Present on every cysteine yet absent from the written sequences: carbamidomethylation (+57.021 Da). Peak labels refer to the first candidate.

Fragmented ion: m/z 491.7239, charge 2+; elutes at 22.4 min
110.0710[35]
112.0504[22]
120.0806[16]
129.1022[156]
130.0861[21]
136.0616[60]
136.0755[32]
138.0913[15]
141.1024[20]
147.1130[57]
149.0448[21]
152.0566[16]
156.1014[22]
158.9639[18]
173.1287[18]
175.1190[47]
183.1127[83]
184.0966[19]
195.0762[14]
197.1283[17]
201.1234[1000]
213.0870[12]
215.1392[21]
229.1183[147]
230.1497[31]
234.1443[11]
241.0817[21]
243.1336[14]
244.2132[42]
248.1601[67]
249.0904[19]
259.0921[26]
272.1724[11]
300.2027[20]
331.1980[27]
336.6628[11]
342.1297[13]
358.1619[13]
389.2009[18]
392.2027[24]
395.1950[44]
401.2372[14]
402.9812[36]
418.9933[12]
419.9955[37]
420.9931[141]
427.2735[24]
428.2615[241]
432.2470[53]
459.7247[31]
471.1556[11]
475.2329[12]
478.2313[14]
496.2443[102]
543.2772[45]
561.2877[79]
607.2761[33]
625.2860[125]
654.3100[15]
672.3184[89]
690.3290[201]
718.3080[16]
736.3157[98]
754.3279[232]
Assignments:
147.1130  y(1)
248.1601  y(2)
395.1950  y(3)
496.2443  y(4)
625.2860  y(5)
754.3279  y(6)
229.1183  b(2)
358.1619  b(3)
129.1022  y(1)-18
130.0861  y(1)-17
230.1497  y(2)-18
331.1980  y(3)-64
432.2470  y(4)-64
478.2313  y(4)-18
561.2877  y(5)-64
607.2761  y(5)-18
690.3290  y(6)-64
736.3157  y(6)-18
201.1234  a(2)
459.7247  prec-64(2+)
215.1392  internal LE-28
241.0817  internal EE-18
243.1336  internal LE
249.0904  internal TM[+15.9949]
259.0921  internal EE
Best candidate: DLEETM[+15.9949]TK
P(correct): 99%
Molecular formula: C39H67N9O18S; Monoisotopic mass: 981.4325 Da; Precursor error: +0.8 ppm; Explained intensity: 66%; Cleavages seen: 6 of 7; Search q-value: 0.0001; Precursor neutral mass: 981.433 Da

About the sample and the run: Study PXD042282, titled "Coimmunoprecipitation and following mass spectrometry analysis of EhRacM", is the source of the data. The sample was prepared from Entamoeba histolytica HM-1:IMSS. The peptides come from proteins digested with trypsin. Instrument for these spectra: Orbitrap Fusion Lumos.